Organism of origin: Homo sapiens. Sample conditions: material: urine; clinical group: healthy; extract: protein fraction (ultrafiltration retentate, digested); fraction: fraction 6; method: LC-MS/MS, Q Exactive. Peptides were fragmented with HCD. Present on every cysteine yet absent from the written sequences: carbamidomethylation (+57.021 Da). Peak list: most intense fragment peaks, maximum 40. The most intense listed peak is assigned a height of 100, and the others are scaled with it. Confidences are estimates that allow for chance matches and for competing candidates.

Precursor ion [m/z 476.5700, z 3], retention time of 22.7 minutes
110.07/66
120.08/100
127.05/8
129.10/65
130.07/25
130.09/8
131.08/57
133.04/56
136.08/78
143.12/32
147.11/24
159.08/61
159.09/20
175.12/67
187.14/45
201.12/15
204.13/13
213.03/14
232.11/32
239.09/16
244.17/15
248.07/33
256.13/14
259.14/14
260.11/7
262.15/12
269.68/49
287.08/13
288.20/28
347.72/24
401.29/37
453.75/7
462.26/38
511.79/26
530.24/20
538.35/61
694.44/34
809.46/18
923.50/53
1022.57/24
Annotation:
175.12 → y1+
288.20 → y2+
401.29 → y3+
538.35 → y4+
269.68 → y4++
694.44 → y6+
347.72 → y6++
809.46 → y7+
923.50 → y8+
462.26 → y8++
1022.57 → y9+
511.79 → y9++
159.08 → b2+
453.75 → y8-NH3++
131.08 → a2+
232.11 → CV-CO internal
248.07 → SC internal
260.11 → CV internal
110.07 → imm(H)
133.04 → imm(C(cam))
Proposed sequence: TGSCVNDGVHIIR
Conf.: 90%
Mods: only the fixed ones
Molecular formula: C58H98N20O20S
Calculated monoisotopic mass: 1426.6987 Da
Explained intensity: 59%
Bonds covered: 9 of 12
From protein: Cubilin (CUBN, O60494)
Position in protein: 2974-2986
Organism: Homo sapiens
Observed mass: 1426.688 Da
Order not fixed by the main ion series: T1-G2, S3-C4, G8-V9